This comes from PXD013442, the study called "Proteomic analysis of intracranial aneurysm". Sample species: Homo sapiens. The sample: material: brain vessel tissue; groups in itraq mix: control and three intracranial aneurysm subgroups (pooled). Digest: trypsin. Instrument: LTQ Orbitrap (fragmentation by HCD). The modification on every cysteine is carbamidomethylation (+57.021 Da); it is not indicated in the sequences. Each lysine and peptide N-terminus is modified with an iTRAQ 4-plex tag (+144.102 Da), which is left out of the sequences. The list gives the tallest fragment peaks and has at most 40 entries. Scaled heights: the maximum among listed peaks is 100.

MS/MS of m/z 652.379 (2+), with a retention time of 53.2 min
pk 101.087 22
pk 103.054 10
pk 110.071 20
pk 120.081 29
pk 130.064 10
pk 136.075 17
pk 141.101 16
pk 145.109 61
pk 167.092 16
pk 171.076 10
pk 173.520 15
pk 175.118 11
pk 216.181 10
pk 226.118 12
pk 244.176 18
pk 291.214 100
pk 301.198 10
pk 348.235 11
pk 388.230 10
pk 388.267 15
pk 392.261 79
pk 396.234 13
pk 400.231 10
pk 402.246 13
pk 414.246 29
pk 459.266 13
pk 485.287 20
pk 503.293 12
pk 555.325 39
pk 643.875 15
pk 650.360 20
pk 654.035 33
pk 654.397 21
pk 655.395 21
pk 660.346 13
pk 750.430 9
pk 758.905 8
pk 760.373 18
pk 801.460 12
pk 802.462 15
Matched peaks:
* 120.081 = Imm-F
* 136.075 = Imm-Y
* 145.109 = whole tag
* 216.181 = a1
* 244.176 = b1
* 291.214 = y1
* 392.261 = y2
* 414.246 = b3-H2O
* 485.287 = b4-H2O
* 503.293 = b4
* 555.325 = y3
* 650.360 = b5
* 654.397 = y4
* 801.460 = y5
Best candidate: VSTAFVYTK, probability 0.99
PTMs: only the fixed ones
Calculated mass: 1302.7427 Da
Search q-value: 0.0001
Protein: Apolipoprotein B-100 (APOB, P04114)
Location: 3704-3712
Measured neutral mass: 1302.743 Da
Stretches of unproven order: S2-A4